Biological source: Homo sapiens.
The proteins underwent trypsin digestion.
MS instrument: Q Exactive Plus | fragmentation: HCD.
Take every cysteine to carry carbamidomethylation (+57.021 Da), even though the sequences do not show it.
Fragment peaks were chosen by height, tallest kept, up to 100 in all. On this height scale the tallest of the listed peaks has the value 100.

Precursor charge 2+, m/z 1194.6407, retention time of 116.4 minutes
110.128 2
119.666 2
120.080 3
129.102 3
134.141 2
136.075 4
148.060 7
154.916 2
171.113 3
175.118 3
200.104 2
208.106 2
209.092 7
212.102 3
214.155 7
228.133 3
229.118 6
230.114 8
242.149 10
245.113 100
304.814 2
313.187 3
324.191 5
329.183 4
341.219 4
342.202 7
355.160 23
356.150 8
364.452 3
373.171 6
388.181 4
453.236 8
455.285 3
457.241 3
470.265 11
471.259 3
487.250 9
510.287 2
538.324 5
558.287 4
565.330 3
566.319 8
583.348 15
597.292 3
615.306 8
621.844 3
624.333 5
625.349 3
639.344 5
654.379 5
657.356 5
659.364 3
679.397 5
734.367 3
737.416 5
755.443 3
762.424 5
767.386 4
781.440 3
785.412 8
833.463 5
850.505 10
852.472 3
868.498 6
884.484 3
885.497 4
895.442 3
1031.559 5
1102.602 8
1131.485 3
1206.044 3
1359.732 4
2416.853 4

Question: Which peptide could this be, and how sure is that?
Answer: QIVEILTAYASAVGIGTTQVQPE
Est. probability: 0.99
Next best: -

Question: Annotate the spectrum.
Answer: imm. Y = 136.075, y1 = 148.060, internal-AV = 171.113, internal-TQ-H2O = 212.102, a2 = 214.155, internal-QV = 228.133, internal-VE = 229.118, internal-TQ = 230.114, b2 = 242.149, y2 = 245.113, b3-NH3 = 324.191, internal-TQV = 329.183, b3 = 341.219, internal-IVE = 342.202, y3-H2O = 355.160, y3-NH3 = 356.150, y3 = 373.171, internal-GTTQ = 388.181, b4-NH3 = 453.236, internal-IVEI = 455.285, internal-TQVQ = 457.241, b4 = 470.265, b5-H2O = 565.330, b5-NH3 = 566.319, b5 = 583.348, b6-NH3 = 679.397, b8-H2O = 850.505, b8 = 868.498, b9 = 1031.559, b10 = 1102.602, b13 = 1359.732

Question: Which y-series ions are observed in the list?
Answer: y1, y2 and y3.

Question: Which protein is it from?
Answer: MICOS complex subunit MIC60 (IMMT, Q16891), residues 736 to 758.

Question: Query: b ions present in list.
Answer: b2, b3, b4, b5, b8, b9, b10 and b13.